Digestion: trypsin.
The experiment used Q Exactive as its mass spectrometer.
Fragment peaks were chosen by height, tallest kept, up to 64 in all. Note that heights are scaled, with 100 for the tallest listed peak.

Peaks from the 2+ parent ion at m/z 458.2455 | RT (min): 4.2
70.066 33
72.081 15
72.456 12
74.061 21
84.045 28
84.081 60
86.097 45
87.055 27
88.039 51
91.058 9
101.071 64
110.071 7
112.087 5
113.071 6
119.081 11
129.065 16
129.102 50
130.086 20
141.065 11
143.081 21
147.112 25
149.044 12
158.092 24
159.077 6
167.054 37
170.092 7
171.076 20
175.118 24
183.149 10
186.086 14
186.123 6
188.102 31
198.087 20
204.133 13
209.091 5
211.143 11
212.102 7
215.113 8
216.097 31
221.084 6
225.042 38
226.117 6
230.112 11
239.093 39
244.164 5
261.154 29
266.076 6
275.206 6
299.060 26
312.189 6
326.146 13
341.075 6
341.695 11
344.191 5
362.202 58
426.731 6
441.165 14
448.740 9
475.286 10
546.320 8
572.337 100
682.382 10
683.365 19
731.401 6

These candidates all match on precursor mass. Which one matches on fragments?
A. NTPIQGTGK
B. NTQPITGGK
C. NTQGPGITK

NTQPITGGK, option B. Count of matched b and y ions: 4 for A, 7 for B and 3 for C.

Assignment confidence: almost certain
Matched peaks:
m/z 147.112: y1 +K
m/z 204.133: y2 +G
m/z 261.154: y3 +G
m/z 362.202: y4 +T
m/z 475.286: y5 +I
m/z 572.337: y6 +P
m/z 216.097: b2 +NT
m/z 129.102: y1-H2O
m/z 130.086: y1-NH3
m/z 186.123: y2-H2O
m/z 344.191: y4-H2O
m/z 682.382: y7-H2O
m/z 683.365: y7-NH3
m/z 341.695: y7-H2O++
m/z 198.087: b2-H2O
m/z 326.146: b3-H2O
m/z 87.055: a1
m/z 188.102: a2
m/z 312.189: internal PIT
m/z 70.066: imm. P
m/z 74.061: imm. T
m/z 84.045: imm. Q-NH3
m/z 84.081: imm. K-NH3
m/z 86.097: imm. L/I
m/z 101.071: imm. Q